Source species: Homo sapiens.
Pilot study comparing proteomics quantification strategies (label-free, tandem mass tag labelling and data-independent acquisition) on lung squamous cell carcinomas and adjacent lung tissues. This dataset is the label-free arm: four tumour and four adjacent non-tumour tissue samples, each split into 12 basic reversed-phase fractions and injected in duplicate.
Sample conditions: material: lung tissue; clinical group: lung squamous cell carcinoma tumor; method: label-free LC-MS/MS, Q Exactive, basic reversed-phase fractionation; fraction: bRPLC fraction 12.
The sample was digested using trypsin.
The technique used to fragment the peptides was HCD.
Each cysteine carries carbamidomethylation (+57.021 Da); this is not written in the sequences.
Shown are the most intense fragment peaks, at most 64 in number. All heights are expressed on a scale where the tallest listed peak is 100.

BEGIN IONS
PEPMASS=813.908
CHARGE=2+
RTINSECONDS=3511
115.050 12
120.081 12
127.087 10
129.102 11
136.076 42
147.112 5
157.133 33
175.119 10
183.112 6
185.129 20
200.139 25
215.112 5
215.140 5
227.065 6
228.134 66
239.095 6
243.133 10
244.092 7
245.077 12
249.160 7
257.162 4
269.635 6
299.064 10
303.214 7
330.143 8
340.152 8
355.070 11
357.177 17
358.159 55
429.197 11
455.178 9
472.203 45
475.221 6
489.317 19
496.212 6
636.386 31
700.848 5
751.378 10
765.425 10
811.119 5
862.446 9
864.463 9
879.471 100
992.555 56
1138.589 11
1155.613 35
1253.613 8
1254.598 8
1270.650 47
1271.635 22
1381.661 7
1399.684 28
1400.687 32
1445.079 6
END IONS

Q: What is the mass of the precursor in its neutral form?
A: The m/z less the proton mass (1.00728), all multiplied by 2, is 1625.801 Da.

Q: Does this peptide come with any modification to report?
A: Reportable modification: yes; carbamylation on the N-terminus.

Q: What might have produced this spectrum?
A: (carb)-AIEDYINEFSVRK
ID confidence: 99%

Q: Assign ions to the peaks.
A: 147.112: y1, 303.214: y2, 489.317: y4, 636.386: y5, 765.425: y6, 879.471: y7, 992.555: y8, 1155.613: y9, 1270.650: y10, 1399.684: y11, 115.050: b1, 228.134: b2, 357.177: b3, 472.203: b4, 129.102: y1-18, 862.446: y7-17, 1138.589: y9-17, 1253.613: y10-17, 1381.661: y11-18, 200.139: a2, 215.140: int. IE-28, 227.065: int. ED-18, 243.133: int. IE, 244.092: int. NE, 245.077: int. ED, 340.152: int. IED-18, 358.159: int. IED, 120.081: immonium F, 136.076: immonium Y, 1400.687: y11 isotope

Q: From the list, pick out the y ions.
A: y1, y2, y4, y5, y6, y7, y8, y9, y10 and y11.

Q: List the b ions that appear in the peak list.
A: b1, b2, b3 and b4.

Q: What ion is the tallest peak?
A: m/z 879.471 is assigned as y7, that is, the last 7 residues (NEFSVRK), charge 1+.

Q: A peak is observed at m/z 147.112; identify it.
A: The ion y1 gives the peak at m/z 147.112; it corresponds to the last residue (K), charge 1+.